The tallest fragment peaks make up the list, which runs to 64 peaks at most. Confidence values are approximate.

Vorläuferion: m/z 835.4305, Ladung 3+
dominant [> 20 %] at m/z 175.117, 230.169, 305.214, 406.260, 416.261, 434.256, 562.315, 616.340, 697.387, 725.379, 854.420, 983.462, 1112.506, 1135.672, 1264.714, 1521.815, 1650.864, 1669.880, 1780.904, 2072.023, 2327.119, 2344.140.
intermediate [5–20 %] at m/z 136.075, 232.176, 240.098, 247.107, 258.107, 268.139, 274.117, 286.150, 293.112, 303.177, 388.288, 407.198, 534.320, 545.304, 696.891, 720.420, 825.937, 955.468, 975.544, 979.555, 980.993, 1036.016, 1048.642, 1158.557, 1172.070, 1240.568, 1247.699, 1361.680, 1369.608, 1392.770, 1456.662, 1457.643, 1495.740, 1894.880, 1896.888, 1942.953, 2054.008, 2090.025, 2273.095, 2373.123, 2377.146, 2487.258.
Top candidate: [TMTpro]-EQYEEEQESK[TMTpro]AELQR
Confidence: 0.99
Mods: a TMTpro tag on the N-terminus and a TMTpro tag on K10 | Precursor error: +0.4 ppm | Share of listed intensity explained: 66% | Bonds covered: 14 of 14 | Source protein: Myosin-2 (Myh2, G3UW82) | Residues: 1352-1366 | Organism: Mus musculus | Precursor neutral mass: 2503.270 Da
Marked peaks: 136.075 is immonium Y; 175.117 is y1; 240.098 is internal EQ-H2O; 258.107 is internal EQ; 286.150 is y2-NH3; 293.112 is internal YE; 303.177 is y2; 305.214 is intact tag; 406.260 is a1; 416.261 is y3; 434.256 is b1; 534.320 is a2; 545.304 is y4; 562.315 is b2; 616.340 is y5; 696.891 is y9^2+; 697.387 is a3; 720.420 is internal ESK[TMTpro]A; 725.379 is b3; 825.937 is y11^2+; 854.420 is b4; 955.468 is a5; 983.462 is b5; 1036.016 is y14^2+; 1048.642 is y6; 1112.506 is b6; 1135.672 is y7; 1240.568 is b7; 1247.699 is y8-NH3; 1264.714 is y8; 1369.608 is b8; 1392.770 is y9; 1521.815 is y10; 1650.864 is y11; 1942.953 is y13; 2054.008 is y14-NH3

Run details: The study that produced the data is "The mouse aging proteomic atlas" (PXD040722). The sample was taken from Mus musculus. Recorded for this sample: strain: C57BL/6J; genotype: wild type; mixed in run: ages 6, 15, 24 and 30 months. Peptides were produced with trypsin as the protease. Tandem mass spectra were obtained on Orbitrap Fusion Lumos.